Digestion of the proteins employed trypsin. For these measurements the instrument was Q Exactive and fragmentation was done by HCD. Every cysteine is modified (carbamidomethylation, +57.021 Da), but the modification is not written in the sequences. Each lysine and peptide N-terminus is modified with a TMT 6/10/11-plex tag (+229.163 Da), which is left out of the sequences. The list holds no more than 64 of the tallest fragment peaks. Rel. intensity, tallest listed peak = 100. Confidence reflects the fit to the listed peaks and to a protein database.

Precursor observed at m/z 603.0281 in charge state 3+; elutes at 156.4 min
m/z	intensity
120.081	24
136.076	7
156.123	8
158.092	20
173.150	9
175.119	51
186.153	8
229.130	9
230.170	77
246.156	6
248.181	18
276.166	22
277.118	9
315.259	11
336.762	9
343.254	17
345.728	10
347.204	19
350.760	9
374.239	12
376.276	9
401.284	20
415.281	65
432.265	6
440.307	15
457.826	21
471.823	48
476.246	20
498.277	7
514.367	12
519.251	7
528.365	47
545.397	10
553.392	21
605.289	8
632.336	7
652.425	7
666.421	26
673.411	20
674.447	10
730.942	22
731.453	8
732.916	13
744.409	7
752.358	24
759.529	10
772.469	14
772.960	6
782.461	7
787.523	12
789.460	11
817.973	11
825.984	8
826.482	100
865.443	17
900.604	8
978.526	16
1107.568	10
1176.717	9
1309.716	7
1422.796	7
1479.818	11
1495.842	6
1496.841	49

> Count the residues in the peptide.
It contains 11 residues.

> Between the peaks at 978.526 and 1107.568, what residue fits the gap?
Delta = 129.042; match: glutamate (E) (residue mass 129.043).

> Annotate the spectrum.
175.119 is y1, 246.156 is y2, 347.204 is y3, 476.246 is y4, 605.289 is y5, 752.358 is y6, 865.443 is y7, 978.526 is y8, 1107.568 is y9, 732.916 is y10(2+), 343.254 is b1, 350.760 is b2(2+), 415.281 is b3(2+), 471.823 is b4(2+), 528.365 is b5(2+), 666.421 is b7(2+), 730.942 is b8(2+), 158.092 is y1-NH3, 229.130 is y2-NH3, 315.259 is a1, 277.118 is int. FE, 120.081 is Imm-F, 230.170 is cleaved tag

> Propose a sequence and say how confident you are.
LKELIFEETAR [0.99]

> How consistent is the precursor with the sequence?
Referenced to the computed m/z of 603.0292, the error is -1.8 ppm.